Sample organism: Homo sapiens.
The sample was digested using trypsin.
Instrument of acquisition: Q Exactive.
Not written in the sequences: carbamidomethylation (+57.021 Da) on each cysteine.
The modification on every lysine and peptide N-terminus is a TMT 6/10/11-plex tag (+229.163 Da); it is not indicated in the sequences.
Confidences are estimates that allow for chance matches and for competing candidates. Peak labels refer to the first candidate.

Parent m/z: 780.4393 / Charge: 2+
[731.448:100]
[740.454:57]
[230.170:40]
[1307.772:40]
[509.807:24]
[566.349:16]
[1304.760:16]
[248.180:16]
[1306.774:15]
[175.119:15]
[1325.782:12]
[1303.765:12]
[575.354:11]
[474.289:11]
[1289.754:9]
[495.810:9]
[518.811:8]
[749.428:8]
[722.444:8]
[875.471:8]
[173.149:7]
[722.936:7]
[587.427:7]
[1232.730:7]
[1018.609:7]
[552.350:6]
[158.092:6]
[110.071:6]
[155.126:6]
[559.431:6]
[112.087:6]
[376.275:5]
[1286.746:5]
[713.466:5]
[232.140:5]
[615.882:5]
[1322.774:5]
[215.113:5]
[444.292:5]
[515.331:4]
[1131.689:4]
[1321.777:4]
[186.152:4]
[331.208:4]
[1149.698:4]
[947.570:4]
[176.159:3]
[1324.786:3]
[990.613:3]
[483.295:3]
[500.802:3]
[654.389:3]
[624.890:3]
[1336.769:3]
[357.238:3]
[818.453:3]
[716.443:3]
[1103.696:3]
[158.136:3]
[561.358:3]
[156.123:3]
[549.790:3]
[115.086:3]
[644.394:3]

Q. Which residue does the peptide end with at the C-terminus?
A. Residue: arginine (R).

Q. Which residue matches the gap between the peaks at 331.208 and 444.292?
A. Peak-to-peak difference 113.084; matches leucine or isoleucine (L/I), residue mass 113.084.

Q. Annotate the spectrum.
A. 112.087 [imm(R-NH3)], 158.092 [y1-NH3], 175.119 [y1], 215.113 [y2-NH3], 230.170 [whole tag], 232.140 [y2], 331.208 [y3], 444.292 [y4], 474.289 [b5-H3PO4++], 509.807 [b6-H3PO4++], 515.331 [y5], 549.790 [b6-H2O++], 559.431 [a1], 566.349 [b7-H3PO4++], 587.427 [b1], 615.882 [b8-H3PO4++], 644.394 [b9-H3PO4++], 713.466 [b3-H3PO4], 731.448 [precursor-H3PO4++], 749.428 [y7], 818.453 [y8-H3PO4], 875.471 [y9-H3PO4], 947.570 [b5-H3PO4], 1018.609 [b6-H3PO4], 1131.689 [b7-H3PO4]

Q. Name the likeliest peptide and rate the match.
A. KGS[+79.9663]FSALVGR
P(correct): 0.99

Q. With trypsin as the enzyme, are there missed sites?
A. missed=1; after K1.

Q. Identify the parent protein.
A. Cullin-4A (CUL4A, Q13619), residues 8 to 17.

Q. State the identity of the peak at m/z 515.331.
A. The ion y5 gives the peak at m/z 515.331; it corresponds to the last 5 residues (ALVGR), charge 1+.

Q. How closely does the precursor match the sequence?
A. The calculated m/z comes out at 780.4392, for an error of +0.1 ppm.